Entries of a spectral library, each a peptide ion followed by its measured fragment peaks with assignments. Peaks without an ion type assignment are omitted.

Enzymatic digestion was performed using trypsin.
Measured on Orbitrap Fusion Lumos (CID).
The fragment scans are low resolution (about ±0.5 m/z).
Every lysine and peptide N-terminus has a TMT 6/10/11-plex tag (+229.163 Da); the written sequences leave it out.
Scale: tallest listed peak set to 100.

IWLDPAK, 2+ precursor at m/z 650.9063
```text
958.5  16.2 (y6)
758.6  8.0 (b4 iso1)
757.4  88.1 (b4)
659.3  4.8 (y4)
614.5  4.4 (a3)
545.3  7.4 (y3 iso1)
544.3  100.0 (y3)
529.3  7.5 (b2)
376.3  12.6 (y1)
343.3  7.7 (b1)
```
Reliability: fairly confident, 95%

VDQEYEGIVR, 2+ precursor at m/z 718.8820
```text
1262.8  21.6 (b9)
1163.6  20.0 (b8)
1108.6  23.8 (y9)
1050.5  26.0 (b7)
993.5  100.0 (y8)
976.6  10.5 (b6-NH3 or y8-NH3)
975.4  9.4 (b6-H2O or y8-H2O)
965.3  7.9 (a6)
864.4  8.0 (b5)
736.5  27.2 (y6)
709.9  51.2 (prec-H2O²⁺)
701.2  51.6 (b4)
572.1  11.0 (b3)
444.3  99.4 (y4 or b2)
433.3  14.1 (y7²⁺)
329.3  13.3 (b1)
```
Reliability: confident, 99%

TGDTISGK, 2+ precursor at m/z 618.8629
```text
906.7  16.8 (y7)
849.4  17.7 (y6)
734.4  100.0 (y5)
609.9  90.0 (prec-H2O²⁺)
604.5  30.8 (b4)
503.3  89.7 (b3)
```
Reliability: fairly confident, 95%

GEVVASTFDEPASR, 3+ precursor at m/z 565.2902
```text
821.3  29.4 (y7)
772.4  15.3 (b6)
754.5  12.4 (b6-H2O)
685.4  27.6 (b5)
674.3  75.1 (y6)
559.3  54.9 (y5)
510.8  16.5 (b8²⁺)
505.3  19.2 (y9²⁺)
501.8  100.0 (b8-H2O²⁺)
487.3  11.8 (a3)
430.3  32.5 (y4)
428.4  66.0 (b7-H2O²⁺)
```
Reliability: confident, 99%

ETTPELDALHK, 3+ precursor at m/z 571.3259
```text
1199.8  22.7 (b9)
1086.6  19.7 (b8)
1015.6  20.1 (b7)
900.5  6.6 (b6)
812.5  6.2 (y5)
787.4  34.3 (b5)
697.4  6.2 (y4)
677.7  13.5 (y10²⁺)
668.9  33.2 (b10²⁺)
626.4  15.8 (y3)
565.4  40.7 (prec-H2O³⁺)
562.5  14.5 (b3 iso1)
561.4  34.0 (b3)
543.9  31.7 (b8²⁺)
534.8  5.9 (b8-H2O²⁺)
514.3  14.6 (y2 iso1)
513.3  100.0 (y2)
508.3  16.6 (b7²⁺)
499.4  7.8 (b7-H2O²⁺)
495.4  5.1 (y2-H2O)
463.5  22.3 (y6²⁺)
450.8  13.1 (b6²⁺)
406.9  7.5 (y5²⁺)
377.2  8.9 (y1 iso1)
376.3  61.0 (y1)
349.4  25.1 (y4²⁺)
313.7  12.7 (y3²⁺)
257.3  56.4 (y2²⁺)
```
Reliability: confident, 99%

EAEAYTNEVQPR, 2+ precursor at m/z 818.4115
```text
1077.6  57.0 (y9)
843.7  21.1 (y7)
809.5  100.0 (prec-H2O²⁺)
499.4  23.1 (y4)
359.3  41.1 (b1)
272.3  30.4 (y2)
```
Reliability: confident, 98%